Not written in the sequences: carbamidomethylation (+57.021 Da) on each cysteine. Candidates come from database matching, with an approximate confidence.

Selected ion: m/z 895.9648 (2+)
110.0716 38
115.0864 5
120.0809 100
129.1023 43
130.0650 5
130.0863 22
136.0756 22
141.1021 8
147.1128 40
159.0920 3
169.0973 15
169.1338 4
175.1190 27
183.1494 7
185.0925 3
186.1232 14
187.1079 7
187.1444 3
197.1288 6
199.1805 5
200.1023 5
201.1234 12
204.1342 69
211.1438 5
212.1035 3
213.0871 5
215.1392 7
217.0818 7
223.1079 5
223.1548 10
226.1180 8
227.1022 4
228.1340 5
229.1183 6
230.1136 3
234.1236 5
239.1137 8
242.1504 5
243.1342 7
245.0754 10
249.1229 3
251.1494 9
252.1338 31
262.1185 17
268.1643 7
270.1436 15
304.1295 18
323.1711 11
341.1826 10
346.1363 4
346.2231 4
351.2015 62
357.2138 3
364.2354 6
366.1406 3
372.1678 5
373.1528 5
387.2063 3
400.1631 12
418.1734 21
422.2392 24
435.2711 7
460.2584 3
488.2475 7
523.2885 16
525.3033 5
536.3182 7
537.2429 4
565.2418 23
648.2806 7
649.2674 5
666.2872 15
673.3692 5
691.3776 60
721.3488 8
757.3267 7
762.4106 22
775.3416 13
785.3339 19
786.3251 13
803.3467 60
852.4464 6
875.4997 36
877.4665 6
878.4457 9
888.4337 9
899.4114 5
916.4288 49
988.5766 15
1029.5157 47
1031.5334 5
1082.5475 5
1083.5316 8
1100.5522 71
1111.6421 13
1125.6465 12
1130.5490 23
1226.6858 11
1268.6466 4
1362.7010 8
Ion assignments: 147.1128 y1 +K | 204.1342 y2 +G | 351.2015 y3 +F | 422.2392 y4 +A | 523.2885 y5 +T | 691.3776 y7 +PA | 762.4106 y8 +A | 875.4997 y9 +L | 988.5766 y10 +I | 1125.6465 y11 +H | 1226.6858 y12 +T | 304.1295 b2 +[Formyl]-QF | 418.1734 b3 +N | 565.2418 b4 +F | 666.2872 b5 +T | 803.3467 b6 +H | 916.4288 b7 +I | 1029.5157 b8 +L | 1100.5522 b9 +A | 1268.6466 b11 +PA | 129.1023 y1-H2O | 130.0863 y1-NH3 | 186.1232 y2-H2O | 187.1079 y2-NH3 | 673.3692 y7-H2O | 400.1631 b3-H2O | 648.2806 b5-H2O | 649.2674 b5-NH3 | 785.3339 b6-H2O | 786.3251 b6-NH3 | 899.4114 b7-NH3 | 1082.5475 b9-H2O | 1083.5316 b9-NH3 | 537.2429 a4 | 888.4337 a7 | 141.1021 internal AP-CO | 169.0973 internal AP | 223.1548 internal HI-CO | 234.1236 internal FN-CO | 239.1137 internal TH | 249.1229 internal FT | 251.1494 internal HI | 252.1338 internal PAT-H2O | 262.1185 internal FN | 270.1436 internal PAT | 341.1826 internal APAT | 364.2354 internal HIL | 435.2711 internal HILA | 488.2475 internal PATAF | 110.0716 imm H | 120.0809 imm F
Rank 1: [Formyl]-QFNFTHILAPATAFGK
Chance of being right: 90%
Modified residues: formylation on the N-terminus | Theoretical neutral mass: 1789.9152 Da | Precursor mass error: -0.1 ppm | Bond coverage: 13 of 15 | Measured neutral mass: 1789.915 Da | Order not shown by the fragments: Q1-F2, P10-A11

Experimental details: The study covers Spodoptera frugiperda and Trichoplusia ni. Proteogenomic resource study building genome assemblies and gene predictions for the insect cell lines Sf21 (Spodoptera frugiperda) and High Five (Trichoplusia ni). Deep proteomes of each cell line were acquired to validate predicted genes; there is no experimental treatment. The peptides come from proteins digested with trypsin. These are deconvoluted peaks, so an ion of higher charge, the precursor included, can appear at its 1+ m/z.